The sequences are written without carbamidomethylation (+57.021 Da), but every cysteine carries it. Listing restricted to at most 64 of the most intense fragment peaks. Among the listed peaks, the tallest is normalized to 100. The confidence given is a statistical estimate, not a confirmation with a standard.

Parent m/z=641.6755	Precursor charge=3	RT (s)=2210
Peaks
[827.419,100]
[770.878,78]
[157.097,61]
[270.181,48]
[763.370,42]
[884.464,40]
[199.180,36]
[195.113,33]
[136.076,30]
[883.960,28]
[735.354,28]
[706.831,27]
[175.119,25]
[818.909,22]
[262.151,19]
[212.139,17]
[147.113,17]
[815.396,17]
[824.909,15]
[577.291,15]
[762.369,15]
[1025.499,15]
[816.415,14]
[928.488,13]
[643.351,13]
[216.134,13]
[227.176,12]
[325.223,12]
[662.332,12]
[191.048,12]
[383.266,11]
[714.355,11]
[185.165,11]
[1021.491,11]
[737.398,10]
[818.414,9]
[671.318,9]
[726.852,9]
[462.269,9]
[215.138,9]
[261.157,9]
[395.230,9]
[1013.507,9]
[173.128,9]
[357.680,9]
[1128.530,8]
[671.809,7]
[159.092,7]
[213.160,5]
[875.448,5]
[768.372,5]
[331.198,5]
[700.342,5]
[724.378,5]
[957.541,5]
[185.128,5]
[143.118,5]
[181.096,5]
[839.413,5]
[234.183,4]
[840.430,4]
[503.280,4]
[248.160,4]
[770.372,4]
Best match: [+43.0058]-LILAANRDEFYSRPSK, probability 0.99
Modifications: carbamylation on the N-terminus
Chemical formula: C85H135N25O26
Theoretical neutral mass: 1922.0010 Da
Backbone bonds with an ion: 10 of 15
From protein: Transport and Golgi organization protein 2 homolog (TANGO2, Q6ICL3)
Protein positions: 20-35
Precursor neutral mass: 1922.005 Da
Peak labels: imm. Y at 136.076 | y1 at 147.113 | b1 at 157.097 | internal LA at 185.128 | internal IL-CO at 199.180 | y2-H2O at 216.134 | internal IL at 227.176 | b2 at 270.181 | y3 at 331.198 | b3 at 383.266 | y12-NH3^2 at 726.852 | y12^2 at 735.354 | y6 at 737.398 | y13-NH3^2 at 762.369 | y13^2 at 770.878 | y14-H2O^2 at 818.414 | y14-NH3^2 at 818.909 | y14^2 at 827.419 | y15-NH3^2 at 875.448 | y15^2 at 883.960 | y7 at 884.464 | y8 at 1013.507 | y9 at 1128.530

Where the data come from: The material is from Homo sapiens. Experimental condition: material: lung tissue; clinical group: lung squamous cell carcinoma tumor; method: label-free LC-MS/MS, Q Exactive, basic reversed-phase fractionation; fraction: bRPLC fraction 03. The proteins had been digested by trypsin. Ions fragmented via HCD.